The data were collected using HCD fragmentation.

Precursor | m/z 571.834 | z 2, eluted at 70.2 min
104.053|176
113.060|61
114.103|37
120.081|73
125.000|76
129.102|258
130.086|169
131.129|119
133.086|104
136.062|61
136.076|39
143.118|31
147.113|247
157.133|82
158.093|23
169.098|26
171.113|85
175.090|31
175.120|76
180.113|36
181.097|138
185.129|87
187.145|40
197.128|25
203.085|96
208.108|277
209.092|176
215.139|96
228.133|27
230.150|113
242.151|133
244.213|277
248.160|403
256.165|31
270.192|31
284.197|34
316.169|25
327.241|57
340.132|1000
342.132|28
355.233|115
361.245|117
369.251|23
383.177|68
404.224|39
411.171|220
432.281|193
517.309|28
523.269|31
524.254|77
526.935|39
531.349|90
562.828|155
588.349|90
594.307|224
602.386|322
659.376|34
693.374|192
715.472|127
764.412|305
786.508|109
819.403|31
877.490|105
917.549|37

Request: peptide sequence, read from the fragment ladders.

Since the precursor at m/z 571.834 has charge 2+, its neutral mass is 1141.653 Da.

y series, C-terminal end first, starting from the mass of water plus a proton (19.018):
y1 147.113: +128.095 = K
y2 248.160: +101.047 = T
y3 361.245: +113.085 = L/I
y4 432.281: +71.036 = A
y5 531.349: +99.068 = V
y6 602.386: +71.037 = A
y7 715.472: +113.086 = L/I
y8 786.508: +71.036 = A
y9 917.549: +131.041 = M
What is left from the last y ion to MH+: 225.11 = a gap that could be P + Q

Together the steps give (225.11 Da)MALAVALTK, with each open stretch written as its mass. L is written for L/I.

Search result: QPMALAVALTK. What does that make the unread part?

QP weighs 225.111, for the gap of 225.11.
Its calculated mass is 1141.653 Da, and the precursor gives 1141.653.

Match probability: 99%
Assigned peaks: b3-NH3 340.132, y2 248.160, y6 602.386, b8-H2O 764.412, b2-H2O 208.108, y1-H2O 129.102, y1 147.113, b6-H2O 594.307, b4-NH3 411.171, y4 432.281, b7-H2O 693.374, imm(M) 104.053, b2-NH3 209.092, y1-NH3 130.086, precursor-H2O(2+) 562.828, int. AVA 242.151, y7 715.472, y3 361.245, int. ALAV 355.233, y2-H2O 230.150, y8 786.508, b9-H2O 877.490, int. LT 215.139, int. MA 203.085, y5 531.349, int. AL 185.129, int. AV 171.113, int. AL-CO 157.133, b5-NH3 524.254, int. LT-CO 187.145, y9 917.549, int. LAV 284.197, b5-H2O 523.269, int. AV-CO 143.118, int. MA-CO 175.090, int. ALA 256.165, int. MAL 316.169, int. LT-H2O 197.128